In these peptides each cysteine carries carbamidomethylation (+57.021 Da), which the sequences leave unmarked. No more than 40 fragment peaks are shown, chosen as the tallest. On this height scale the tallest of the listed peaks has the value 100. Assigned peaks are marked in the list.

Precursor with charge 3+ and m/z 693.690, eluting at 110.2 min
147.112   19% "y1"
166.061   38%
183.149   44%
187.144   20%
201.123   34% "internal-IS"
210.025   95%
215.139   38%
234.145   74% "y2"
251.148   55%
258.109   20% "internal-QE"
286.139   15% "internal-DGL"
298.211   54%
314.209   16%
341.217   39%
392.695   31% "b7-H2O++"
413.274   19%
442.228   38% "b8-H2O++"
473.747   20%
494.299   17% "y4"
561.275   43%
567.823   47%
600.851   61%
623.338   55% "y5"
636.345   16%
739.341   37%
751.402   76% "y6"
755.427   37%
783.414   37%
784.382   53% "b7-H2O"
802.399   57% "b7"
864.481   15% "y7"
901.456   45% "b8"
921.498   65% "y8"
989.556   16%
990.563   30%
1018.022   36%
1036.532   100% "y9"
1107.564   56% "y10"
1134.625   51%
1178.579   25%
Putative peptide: NEKLETSVAADGLQEFISK - high, 99%
Calculated monoisotopic mass: 2078.0532 Da
Explained intensity: 47%
Neutral mass: 2078.048 Da

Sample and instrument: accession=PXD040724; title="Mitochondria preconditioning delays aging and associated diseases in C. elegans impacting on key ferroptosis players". Taxon: Caenorhabditis elegans. The sample: material: whole worms; extract: tryptic digest of worm lysate. enzyme=trypsin. MS used: Q Exactive.